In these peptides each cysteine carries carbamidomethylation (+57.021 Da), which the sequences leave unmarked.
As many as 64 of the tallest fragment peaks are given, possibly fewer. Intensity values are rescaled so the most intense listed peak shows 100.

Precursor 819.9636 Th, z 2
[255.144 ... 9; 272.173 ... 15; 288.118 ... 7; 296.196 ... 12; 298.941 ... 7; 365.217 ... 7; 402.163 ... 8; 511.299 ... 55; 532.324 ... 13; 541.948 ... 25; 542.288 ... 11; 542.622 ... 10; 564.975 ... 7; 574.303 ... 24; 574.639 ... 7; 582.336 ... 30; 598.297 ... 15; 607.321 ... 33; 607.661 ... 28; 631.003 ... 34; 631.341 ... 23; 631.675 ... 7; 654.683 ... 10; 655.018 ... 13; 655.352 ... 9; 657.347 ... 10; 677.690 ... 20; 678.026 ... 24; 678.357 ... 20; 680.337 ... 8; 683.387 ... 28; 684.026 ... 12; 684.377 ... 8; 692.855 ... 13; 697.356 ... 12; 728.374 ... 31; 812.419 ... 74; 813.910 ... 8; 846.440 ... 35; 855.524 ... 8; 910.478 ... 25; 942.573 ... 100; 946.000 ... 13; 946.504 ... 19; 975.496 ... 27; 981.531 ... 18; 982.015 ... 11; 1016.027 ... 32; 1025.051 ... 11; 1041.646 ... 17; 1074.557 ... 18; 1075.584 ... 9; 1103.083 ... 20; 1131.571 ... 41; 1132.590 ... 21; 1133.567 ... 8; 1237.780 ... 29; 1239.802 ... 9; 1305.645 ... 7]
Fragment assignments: 288.118 -> b3 | 402.163 -> b4 | 532.324 -> y4 | 680.337 -> b7-NH3 | 697.356 -> b7 | 942.573 -> y8 | 1041.646 -> y9 | 1237.780 -> y11
Candidate: SEANPVVPTLVPLFR, probability 0.80; another sequence or form, probability 0.20

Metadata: Source species: Myxococcus xanthus DK 1622. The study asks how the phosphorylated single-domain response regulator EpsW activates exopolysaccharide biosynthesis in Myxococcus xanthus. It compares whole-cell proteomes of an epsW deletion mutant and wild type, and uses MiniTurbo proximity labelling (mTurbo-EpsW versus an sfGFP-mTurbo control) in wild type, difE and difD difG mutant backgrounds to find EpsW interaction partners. Sample conditions: strain: DK1622 background; material: cells. Protease for the digest: trypsin. Spectra were acquired by HCD fragmentation; the instrument was Orbitrap Exploris 480.